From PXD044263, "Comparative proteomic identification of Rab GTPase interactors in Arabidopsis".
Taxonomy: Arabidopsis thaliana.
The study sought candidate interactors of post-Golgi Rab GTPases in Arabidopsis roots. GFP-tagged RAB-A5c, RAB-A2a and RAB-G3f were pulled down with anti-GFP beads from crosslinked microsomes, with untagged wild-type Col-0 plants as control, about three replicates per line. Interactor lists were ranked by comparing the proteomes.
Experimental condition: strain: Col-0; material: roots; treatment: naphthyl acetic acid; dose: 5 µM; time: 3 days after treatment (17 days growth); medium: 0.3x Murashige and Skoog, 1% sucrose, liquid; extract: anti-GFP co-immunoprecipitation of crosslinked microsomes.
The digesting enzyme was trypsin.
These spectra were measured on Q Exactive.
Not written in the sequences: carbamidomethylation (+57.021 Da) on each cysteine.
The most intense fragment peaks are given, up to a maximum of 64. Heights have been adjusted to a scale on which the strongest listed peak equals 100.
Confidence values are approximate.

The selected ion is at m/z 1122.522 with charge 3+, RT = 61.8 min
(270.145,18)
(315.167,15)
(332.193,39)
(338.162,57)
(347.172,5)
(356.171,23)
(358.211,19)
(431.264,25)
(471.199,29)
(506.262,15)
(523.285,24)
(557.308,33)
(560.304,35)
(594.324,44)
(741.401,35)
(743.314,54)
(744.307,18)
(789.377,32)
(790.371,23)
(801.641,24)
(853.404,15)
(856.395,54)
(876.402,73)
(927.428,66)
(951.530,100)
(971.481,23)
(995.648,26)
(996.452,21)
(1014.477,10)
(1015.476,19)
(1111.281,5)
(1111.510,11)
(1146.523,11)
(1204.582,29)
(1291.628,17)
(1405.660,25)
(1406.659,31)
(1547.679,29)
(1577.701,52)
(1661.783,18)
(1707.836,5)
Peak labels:
- y3-NH3, 315.167
- y3, 332.193
- b3-H2O, 338.162
- b3, 356.171
- y4, 431.264
- b4, 471.199
- y5, 560.304
- b7, 743.314
- y8, 789.377
- y18++, 853.404
- b8, 856.395
- y9, 876.402
- b9, 927.428
- y10-H2O, 971.481
- b10-H2O, 996.452
- b10, 1014.477
- y21-NH3++, 1015.476
- y13, 1204.582
- y14, 1291.628
- y15, 1405.660
- y15 13C, 1406.659
- b15, 1547.679
- y17, 1577.701
Best candidate: HAFDSANLASMSSLDLKGDNSGGTISGGDEVNAK
Probability correct: 0.99
Competing matches: none close
PTMs: none | Molecular formula: C138H221N41O55S | Calculated mass: 3364.5477 Da | Explained intensity: 64% | Order not fixed by the main ion series: H1-F3, S5-N7, M11-D15, G18-D19, G22-I25, G27-D29, N32-K34